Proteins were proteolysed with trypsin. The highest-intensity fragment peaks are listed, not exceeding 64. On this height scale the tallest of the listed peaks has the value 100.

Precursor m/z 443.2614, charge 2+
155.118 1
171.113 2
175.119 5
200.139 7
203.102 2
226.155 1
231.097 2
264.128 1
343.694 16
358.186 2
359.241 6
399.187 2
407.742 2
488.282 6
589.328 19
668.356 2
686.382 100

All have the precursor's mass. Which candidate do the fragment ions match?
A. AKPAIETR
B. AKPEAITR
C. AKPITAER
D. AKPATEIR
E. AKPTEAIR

Which one? E, AKPTEAIR.

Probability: 99%
Explained peaks: 175.119: y1; 200.139: b2; 203.102: int. TE-CO; 226.155: int. KP; 231.097: int. TE; 343.694: y6 2+; 359.241: y3; 399.187: int. PTEA; 407.742: y7 2+; 488.282: y4; 589.328: y5; 686.382: y6